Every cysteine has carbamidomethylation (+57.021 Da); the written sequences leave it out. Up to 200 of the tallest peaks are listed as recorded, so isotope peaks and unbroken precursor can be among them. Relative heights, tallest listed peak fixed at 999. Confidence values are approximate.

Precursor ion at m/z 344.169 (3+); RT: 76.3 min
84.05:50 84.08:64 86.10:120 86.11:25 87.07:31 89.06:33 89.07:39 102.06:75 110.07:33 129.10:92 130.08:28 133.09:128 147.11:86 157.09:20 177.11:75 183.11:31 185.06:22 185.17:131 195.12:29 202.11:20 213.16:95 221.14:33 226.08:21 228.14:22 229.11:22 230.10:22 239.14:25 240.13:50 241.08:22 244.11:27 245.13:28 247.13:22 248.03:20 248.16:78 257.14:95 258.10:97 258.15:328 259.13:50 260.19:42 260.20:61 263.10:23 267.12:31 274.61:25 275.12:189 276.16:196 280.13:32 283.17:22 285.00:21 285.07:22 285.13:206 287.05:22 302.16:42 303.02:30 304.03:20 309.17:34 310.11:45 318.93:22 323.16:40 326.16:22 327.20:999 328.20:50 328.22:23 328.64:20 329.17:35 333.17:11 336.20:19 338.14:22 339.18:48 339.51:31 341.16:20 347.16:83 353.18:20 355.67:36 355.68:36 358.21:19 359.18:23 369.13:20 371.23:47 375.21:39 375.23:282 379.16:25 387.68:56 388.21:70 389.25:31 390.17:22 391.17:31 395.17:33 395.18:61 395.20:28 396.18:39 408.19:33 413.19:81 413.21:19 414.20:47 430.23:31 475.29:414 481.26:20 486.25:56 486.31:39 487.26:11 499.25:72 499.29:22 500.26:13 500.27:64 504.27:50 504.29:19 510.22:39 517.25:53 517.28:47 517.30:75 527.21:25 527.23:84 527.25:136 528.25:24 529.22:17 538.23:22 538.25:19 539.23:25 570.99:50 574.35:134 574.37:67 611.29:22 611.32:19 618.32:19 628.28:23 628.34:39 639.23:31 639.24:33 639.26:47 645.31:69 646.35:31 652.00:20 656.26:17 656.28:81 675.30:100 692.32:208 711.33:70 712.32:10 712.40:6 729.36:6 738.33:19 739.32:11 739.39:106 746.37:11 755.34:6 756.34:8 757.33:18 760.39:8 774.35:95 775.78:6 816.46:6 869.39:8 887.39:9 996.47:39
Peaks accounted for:
* 147.11 = y1
* 276.16 = y2
* 375.23 = y3
* 504.27 = y4
* 618.32 = y5
* 746.37 = y6
* 285.13 = b2
* 413.19 = b3
* 527.23 = b4
* 656.28 = b5
* 328.64 = b5²⁺
* 755.34 = b6
* 130.08 = y1-NH3
* 258.15 = y2-H2O
* 259.13 = y2-NH3
* 486.25 = y4-H2O
* 267.12 = b2-H2O
* 395.18 = b3-H2O
* 639.26 = b5-NH3
* 738.33 = b6-NH3
* 257.14 = a2
* 628.28 = a5
* 84.08 = imm(K-NH3)
* 102.06 = imm(E)
* 110.07 = imm(H)
* 414.20 = b3 M+1
Peptide matches:
* HFQNEVEK 99%
Theoretical neutral mass: 1029.4880 Da
Explained intensity: 24%
Backbone bonds with an ion: 6 of 7
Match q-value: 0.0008
Observed mass: 1029.485 Da

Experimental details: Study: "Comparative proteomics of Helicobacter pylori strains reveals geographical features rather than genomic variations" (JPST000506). For digestion, trypsin was used.